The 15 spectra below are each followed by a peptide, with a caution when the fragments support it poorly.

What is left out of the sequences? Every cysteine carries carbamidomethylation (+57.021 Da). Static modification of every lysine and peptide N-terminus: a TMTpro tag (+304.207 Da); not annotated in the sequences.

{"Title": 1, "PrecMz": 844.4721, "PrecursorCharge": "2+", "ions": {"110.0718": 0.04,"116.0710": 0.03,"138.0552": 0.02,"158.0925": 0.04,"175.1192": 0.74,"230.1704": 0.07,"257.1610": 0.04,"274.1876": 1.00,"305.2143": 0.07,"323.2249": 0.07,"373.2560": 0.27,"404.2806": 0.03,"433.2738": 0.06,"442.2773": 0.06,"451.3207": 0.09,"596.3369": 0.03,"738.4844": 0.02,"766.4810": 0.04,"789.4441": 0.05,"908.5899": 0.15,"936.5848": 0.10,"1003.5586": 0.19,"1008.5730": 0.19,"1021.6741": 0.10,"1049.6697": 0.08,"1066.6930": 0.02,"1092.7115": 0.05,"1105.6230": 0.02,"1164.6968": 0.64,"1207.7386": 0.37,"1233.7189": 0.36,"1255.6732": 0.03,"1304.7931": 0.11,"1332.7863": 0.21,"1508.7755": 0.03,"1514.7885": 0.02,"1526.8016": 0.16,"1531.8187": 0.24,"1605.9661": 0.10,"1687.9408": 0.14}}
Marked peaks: -
Proposed peptide: no peptide assigned

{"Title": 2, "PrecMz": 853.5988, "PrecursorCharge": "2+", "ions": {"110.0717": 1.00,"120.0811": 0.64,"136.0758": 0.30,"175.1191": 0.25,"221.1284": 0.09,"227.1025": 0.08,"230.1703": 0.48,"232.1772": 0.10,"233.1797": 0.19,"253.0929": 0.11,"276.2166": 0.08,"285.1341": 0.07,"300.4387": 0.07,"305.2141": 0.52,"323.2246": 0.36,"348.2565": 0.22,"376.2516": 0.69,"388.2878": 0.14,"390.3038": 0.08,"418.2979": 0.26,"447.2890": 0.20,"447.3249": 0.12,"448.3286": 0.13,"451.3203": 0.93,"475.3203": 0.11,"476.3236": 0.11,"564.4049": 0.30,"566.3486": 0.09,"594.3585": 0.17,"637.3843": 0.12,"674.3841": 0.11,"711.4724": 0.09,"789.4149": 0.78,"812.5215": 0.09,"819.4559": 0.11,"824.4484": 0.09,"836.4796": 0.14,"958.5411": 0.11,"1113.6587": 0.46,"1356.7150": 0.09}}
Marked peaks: -
Proposed peptide: no reliable match

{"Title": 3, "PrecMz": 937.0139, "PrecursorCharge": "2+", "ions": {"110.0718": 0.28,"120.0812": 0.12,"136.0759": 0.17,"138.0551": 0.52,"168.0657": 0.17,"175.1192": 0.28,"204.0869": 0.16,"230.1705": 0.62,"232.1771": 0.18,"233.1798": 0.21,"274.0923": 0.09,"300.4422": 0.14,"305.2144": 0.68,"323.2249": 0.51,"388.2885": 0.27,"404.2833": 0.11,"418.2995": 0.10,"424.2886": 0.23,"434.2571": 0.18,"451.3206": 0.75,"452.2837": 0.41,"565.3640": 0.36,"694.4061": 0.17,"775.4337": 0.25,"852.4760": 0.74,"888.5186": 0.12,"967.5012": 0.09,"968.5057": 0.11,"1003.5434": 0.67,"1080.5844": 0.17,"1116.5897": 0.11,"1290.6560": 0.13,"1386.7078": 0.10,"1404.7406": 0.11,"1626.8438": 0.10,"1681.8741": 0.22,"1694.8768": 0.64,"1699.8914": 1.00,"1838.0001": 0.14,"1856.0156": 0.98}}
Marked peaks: -
Proposed peptide: unidentified

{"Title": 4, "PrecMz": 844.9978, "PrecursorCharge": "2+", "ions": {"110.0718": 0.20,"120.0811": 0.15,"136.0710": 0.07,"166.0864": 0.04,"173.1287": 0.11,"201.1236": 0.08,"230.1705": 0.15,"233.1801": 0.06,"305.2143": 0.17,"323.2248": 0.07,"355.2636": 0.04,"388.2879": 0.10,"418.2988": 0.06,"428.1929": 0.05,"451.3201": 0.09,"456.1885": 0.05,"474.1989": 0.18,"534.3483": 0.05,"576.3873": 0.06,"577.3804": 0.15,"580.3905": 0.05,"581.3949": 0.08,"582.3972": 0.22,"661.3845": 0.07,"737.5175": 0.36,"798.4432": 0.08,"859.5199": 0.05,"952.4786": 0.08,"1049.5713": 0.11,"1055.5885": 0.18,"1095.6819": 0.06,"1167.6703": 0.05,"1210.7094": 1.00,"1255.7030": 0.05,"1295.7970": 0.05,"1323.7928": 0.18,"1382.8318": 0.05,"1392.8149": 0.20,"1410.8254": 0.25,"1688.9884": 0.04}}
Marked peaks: -
Proposed peptide: not identified

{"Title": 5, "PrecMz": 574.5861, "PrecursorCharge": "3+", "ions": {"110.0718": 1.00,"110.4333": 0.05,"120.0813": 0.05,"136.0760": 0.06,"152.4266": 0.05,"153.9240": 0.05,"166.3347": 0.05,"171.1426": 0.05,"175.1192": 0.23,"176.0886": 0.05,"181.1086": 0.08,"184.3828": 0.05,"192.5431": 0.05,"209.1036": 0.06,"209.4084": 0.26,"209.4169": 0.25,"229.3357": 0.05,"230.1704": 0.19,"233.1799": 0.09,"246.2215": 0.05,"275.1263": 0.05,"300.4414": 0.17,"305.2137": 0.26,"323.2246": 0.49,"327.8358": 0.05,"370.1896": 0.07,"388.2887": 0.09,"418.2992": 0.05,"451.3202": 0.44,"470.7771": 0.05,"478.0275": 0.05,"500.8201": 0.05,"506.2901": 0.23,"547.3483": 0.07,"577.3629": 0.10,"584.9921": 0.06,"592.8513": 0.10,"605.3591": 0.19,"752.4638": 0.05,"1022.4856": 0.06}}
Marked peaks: -
Proposed peptide: no peptide assigned

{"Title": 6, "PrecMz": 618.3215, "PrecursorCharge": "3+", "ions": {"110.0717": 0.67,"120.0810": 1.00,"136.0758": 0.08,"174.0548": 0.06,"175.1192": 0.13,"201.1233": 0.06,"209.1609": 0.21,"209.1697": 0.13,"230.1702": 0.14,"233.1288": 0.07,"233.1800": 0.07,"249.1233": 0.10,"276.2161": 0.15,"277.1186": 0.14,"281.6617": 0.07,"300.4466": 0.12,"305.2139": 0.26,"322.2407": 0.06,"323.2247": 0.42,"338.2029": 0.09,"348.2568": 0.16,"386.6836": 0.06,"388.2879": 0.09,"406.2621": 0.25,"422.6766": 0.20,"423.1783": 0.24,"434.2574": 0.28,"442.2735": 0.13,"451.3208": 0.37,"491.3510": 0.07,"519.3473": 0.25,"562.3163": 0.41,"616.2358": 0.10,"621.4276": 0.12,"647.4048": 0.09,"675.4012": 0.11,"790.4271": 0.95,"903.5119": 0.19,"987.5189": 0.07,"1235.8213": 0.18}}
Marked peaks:
ion	m/z
y1	175.1192
b1	434.2574
b2	562.3163
b3	675.4012
b4	790.4271
a1	406.2621
a3	647.4048
cleaved tag	305.2139
Proposed peptide: EQLDRALDM[Oxidation]SGAAR (prob. 70%) or other (prob. 30%)

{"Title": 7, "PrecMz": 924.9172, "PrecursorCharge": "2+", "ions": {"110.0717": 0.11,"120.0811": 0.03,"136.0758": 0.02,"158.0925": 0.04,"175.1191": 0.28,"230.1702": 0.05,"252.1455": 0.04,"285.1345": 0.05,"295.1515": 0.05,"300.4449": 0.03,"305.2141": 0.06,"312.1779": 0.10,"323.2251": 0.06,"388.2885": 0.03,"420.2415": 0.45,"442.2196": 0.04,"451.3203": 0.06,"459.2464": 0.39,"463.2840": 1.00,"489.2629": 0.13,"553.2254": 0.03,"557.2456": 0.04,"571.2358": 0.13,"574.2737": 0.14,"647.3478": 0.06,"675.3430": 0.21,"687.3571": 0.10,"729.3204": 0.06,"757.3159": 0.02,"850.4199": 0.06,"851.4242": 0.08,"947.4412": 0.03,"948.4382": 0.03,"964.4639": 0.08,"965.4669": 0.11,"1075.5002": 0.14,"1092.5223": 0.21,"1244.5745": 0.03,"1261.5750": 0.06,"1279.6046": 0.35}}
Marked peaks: -
Proposed peptide: not identified

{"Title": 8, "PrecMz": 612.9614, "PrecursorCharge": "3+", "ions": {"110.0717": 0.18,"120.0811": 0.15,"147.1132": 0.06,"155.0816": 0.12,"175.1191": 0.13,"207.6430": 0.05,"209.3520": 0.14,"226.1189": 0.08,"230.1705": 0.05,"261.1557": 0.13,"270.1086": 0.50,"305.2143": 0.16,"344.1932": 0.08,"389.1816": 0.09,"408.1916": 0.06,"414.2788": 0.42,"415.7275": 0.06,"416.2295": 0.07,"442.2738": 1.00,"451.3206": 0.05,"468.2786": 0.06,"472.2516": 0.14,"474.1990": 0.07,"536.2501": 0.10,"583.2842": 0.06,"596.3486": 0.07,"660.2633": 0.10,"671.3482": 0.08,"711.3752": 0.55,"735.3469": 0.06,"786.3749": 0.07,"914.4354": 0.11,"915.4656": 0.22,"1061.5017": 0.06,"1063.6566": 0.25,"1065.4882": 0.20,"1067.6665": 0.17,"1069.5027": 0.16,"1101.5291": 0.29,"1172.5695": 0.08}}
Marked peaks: -
Proposed peptide: unassigned

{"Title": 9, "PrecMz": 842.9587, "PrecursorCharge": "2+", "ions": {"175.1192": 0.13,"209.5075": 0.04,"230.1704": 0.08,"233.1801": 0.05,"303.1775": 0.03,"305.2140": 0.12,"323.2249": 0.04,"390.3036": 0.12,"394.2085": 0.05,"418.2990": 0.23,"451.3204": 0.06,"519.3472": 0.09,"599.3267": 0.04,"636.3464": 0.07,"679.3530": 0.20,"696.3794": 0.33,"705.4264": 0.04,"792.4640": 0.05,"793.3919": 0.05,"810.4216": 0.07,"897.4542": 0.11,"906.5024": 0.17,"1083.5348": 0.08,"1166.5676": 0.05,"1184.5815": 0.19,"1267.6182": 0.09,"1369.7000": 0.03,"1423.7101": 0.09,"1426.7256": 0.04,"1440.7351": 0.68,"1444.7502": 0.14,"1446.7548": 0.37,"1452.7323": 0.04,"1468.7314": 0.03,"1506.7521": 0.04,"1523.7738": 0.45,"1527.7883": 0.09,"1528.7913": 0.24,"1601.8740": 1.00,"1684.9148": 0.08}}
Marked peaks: -
Proposed peptide: no reliable match

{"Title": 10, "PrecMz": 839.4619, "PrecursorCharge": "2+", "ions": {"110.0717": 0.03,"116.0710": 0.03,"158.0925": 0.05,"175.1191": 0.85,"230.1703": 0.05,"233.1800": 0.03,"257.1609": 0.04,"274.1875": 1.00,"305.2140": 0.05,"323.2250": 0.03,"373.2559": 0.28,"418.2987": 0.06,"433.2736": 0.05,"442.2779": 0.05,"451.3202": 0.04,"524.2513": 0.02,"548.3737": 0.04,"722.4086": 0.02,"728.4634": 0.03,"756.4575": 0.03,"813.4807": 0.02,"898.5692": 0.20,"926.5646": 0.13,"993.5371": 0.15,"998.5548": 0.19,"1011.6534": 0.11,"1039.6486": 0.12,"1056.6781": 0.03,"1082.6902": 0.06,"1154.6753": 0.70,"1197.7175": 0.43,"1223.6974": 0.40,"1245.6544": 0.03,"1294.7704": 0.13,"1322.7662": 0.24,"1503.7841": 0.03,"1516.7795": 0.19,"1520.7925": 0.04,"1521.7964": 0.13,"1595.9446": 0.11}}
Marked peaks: -
Proposed peptide: not identified

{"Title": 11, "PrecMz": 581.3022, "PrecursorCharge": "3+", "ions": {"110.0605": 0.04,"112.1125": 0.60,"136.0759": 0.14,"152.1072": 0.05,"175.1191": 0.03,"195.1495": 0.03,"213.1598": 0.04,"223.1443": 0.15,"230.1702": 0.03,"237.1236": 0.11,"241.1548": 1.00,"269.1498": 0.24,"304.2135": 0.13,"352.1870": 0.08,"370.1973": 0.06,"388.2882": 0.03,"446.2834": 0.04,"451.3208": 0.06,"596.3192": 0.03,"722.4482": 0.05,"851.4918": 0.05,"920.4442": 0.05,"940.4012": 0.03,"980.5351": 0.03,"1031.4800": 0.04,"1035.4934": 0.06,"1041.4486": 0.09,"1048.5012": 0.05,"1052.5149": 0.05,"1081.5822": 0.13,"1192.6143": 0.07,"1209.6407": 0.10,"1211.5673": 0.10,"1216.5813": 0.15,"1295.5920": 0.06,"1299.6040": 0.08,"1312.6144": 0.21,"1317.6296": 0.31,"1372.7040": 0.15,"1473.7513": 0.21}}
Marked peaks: -
Proposed peptide: no confident match

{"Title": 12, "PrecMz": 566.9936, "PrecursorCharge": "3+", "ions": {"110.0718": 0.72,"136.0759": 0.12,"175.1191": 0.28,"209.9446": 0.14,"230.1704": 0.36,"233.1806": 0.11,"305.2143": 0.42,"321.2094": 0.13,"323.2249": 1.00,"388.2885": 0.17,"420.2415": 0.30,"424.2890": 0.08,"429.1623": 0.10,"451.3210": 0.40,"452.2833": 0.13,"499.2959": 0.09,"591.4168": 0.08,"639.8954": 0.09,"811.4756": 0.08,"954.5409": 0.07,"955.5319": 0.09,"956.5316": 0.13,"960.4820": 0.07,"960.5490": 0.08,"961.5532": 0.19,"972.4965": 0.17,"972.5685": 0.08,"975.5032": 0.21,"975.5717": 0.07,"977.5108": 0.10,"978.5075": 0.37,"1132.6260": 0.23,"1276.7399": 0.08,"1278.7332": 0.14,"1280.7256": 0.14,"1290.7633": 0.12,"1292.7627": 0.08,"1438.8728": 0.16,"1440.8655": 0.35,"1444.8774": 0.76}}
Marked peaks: -
Proposed peptide: unidentified

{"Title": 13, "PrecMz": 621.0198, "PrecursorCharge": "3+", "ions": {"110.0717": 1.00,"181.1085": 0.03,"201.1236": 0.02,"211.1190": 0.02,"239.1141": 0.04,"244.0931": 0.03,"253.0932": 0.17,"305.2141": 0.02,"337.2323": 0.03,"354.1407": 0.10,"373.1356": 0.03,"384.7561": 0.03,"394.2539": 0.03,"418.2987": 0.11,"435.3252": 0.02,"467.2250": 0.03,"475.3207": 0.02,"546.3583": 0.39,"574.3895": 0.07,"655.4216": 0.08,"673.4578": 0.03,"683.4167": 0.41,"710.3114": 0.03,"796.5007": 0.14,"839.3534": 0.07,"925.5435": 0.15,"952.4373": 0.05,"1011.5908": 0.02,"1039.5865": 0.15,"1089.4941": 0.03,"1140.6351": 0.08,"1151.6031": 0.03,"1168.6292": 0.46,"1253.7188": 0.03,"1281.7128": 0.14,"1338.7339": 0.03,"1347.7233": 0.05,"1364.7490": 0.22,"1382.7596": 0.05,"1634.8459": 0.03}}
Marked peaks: -
Proposed peptide: no confident match

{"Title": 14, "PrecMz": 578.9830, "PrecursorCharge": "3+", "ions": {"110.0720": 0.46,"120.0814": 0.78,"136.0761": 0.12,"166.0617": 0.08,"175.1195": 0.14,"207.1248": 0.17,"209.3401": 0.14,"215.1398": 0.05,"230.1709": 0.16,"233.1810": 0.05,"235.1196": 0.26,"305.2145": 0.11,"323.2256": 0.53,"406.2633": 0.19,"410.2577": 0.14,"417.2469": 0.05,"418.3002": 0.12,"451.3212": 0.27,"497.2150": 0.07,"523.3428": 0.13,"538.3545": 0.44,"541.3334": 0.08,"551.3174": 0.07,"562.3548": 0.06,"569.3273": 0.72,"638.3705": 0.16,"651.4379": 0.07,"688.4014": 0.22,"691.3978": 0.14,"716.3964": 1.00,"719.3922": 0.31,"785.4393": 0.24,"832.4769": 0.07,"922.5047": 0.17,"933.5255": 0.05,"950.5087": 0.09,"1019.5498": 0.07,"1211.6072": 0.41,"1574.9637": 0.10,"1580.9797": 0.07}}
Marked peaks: -
Proposed peptide: unassigned

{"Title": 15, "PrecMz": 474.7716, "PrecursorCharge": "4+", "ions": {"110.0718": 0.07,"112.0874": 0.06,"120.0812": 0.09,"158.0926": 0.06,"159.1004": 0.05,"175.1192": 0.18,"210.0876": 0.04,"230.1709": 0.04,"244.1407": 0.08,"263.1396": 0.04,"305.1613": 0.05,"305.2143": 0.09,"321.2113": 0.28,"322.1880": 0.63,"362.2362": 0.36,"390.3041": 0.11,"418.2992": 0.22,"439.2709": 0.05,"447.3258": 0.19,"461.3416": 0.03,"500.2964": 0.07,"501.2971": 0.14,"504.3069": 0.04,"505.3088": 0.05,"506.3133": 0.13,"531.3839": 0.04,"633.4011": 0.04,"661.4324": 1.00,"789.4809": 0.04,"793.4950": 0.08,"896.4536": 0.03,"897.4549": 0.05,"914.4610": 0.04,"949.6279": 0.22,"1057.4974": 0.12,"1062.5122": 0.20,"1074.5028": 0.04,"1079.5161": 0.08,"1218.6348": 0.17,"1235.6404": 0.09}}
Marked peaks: -
Proposed peptide: no reliable match

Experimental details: Sample origin: Homo sapiens. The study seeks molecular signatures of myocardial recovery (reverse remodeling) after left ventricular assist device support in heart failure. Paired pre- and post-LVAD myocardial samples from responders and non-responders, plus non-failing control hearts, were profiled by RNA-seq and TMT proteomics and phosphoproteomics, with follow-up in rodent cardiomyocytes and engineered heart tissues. Protease: trypsin. The instrument in this experiment was Q Exactive HF-X. Note that fragments of known charge are reported as if singly charged.